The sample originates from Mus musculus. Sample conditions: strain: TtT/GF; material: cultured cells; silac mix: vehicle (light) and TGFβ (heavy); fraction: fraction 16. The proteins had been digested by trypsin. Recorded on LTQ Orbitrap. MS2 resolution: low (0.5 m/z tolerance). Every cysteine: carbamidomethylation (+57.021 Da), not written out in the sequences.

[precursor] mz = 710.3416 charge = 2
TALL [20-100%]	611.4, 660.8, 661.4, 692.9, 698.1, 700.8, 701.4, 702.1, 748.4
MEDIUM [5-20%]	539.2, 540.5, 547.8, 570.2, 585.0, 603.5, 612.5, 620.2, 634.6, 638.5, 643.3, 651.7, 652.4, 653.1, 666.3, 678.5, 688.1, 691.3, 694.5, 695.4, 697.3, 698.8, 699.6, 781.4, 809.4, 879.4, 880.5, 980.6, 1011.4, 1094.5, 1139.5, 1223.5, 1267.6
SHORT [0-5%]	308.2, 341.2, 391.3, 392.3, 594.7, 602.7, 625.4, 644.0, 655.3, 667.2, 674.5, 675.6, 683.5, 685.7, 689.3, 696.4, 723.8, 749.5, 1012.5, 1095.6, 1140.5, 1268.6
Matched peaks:
540.5,y_4
611.4,y_5
748.4,y_6
879.4,y_7
980.6,y_8
1094.5,y_9
547.8,y_9++
1223.5,y_10
660.8,y_11++
809.4,b_7
880.5,b_8
1011.4,b_9
1139.5,b_10
1267.6,b_11
634.6,b_11++
391.3,y_3-H2O
603.5,y_10-H2O++
308.2,b_3-H2O
655.3,b_6-NH3
781.4,a_7
701.4,precursor-H2O++
749.5,y_6 isotope
1012.5,b_9 isotope
1095.6,y_9 isotope
1140.5,b_10 isotope
1268.6,b_11 isotope
Matches:
#1 VPENTMHAMQQK[Label:13C(6)]	0.99
Elemental formula: C52[13C]6H96N18O19S2; Bonds covered: 11 of 11; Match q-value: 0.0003; Protein: Alpha-actinin-1 (Actn1, Q7TPR4); Position in protein: 301-312; Protein's organism: Mus musculus